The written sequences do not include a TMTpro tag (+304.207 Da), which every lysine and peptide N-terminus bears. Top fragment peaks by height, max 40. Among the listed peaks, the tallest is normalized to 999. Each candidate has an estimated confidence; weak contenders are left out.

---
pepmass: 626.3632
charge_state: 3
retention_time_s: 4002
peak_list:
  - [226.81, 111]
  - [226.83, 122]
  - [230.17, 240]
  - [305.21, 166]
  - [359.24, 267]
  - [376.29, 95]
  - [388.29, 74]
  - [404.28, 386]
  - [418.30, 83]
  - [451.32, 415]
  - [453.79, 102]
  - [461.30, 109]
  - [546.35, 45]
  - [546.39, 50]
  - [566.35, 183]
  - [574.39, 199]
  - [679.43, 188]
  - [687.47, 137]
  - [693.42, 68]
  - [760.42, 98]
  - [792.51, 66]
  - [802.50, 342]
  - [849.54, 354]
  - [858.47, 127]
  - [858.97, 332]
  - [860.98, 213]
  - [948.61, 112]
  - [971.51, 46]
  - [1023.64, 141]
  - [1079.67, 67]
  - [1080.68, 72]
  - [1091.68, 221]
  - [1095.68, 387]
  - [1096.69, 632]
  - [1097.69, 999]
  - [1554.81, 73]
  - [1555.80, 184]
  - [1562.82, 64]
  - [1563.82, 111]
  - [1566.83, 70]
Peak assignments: y3 +ALR (359.24), y5^2+ +KD (453.79), b1 +L (418.30), b2 +Q (546.35), b3 +F (693.42), b5 +YD (971.51), cleaved tag (305.21)
Potential peptides:
1. LQFYDKDALR (prob. 0.90)
Mods: only the fixed ones; Calculated monoisotopic mass: 1876.0704 Da; Matched intensity: 10%; Bond coverage: 5 of 9; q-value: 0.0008; From protein: Holliday junction branch migration complex subunit RuvB (ruvB, P61529); Residues: 178-187; Organism: Bdellovibrio bacteriovorus; Observed mass: 1876.068 Da

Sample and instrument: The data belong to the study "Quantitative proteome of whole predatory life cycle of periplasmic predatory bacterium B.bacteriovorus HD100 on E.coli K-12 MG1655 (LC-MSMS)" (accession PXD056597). The specimen is from Bdellovibrio bacteriovorus HD100. Experimental condition: strain: HD100 and K-12 MG1655; material: cell pellet; genotype: wild type; medium: Ca/HEPES buffer. The sample was digested using trypsin. Instrument for these spectra: Orbitrap Fusion Lumos.